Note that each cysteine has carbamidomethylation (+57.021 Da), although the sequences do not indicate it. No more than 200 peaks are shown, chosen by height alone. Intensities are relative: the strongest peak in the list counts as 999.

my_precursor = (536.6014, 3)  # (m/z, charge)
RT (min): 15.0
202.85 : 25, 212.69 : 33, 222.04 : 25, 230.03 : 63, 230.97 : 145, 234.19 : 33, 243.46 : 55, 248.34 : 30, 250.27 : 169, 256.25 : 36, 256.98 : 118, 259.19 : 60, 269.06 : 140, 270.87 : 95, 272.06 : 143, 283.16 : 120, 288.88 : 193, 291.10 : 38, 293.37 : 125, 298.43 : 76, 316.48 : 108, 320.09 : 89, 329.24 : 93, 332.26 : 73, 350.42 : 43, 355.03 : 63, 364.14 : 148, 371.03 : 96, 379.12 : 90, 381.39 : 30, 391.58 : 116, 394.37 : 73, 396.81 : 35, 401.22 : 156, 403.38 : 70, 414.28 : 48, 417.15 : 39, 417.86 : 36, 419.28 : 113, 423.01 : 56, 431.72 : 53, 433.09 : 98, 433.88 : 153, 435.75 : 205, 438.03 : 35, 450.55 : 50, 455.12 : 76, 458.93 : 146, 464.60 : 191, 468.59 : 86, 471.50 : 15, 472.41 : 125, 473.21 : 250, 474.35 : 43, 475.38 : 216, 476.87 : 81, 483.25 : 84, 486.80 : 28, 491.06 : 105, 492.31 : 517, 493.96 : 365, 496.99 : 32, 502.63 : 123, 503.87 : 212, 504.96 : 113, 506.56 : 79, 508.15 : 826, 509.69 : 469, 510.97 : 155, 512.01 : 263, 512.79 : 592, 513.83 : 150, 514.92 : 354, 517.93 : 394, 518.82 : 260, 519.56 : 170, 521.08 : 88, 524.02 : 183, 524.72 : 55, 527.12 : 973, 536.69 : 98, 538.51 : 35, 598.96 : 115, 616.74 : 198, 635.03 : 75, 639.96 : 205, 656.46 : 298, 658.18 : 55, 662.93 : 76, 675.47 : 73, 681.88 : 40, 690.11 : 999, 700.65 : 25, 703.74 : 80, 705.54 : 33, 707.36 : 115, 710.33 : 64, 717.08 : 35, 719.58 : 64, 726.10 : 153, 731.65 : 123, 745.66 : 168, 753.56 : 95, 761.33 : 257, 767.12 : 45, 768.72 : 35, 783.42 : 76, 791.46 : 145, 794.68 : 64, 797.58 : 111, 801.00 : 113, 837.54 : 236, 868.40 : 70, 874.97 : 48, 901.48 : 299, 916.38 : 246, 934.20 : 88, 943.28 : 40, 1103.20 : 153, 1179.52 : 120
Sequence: TQVTVEYDENGKPK
P(correct): 90%
Also possible: none
Modifications: none
Chemical formula: C69H110N18O26
Bonds covered: 5 of 13
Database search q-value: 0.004
Source protein: S-adenosylmethionine synthase (metK, A0A2T5IKM0)
Measured neutral mass: 1606.782 Da
Order not fixed by the main ion series: T1-Q2, T4-Y7, D8-N10, G11-P13
Peaks accounted for:
ion	m/z
y12++	690.11
b13++	731.65
b10	1179.52
b3	329.24
y7++	394.37
b2	230.03

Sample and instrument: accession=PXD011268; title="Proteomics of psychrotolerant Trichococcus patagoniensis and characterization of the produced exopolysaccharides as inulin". Sample source (organism): Trichococcus patagoniensis. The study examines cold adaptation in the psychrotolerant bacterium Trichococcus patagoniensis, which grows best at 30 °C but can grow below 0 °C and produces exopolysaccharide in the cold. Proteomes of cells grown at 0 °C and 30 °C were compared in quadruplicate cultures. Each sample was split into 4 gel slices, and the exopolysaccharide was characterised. The sample: strain: DSM 18806T; material: cells; treatment: growth at 30 °C; extract: French press lysate, in-gel tryptic digest; fraction: gel slice b. Proteolysis: trypsin. The fragmentation method was CID, and the measurements were made on LTQ Orbitrap. Fragment masses are of low resolution, good to about 0.5 m/z.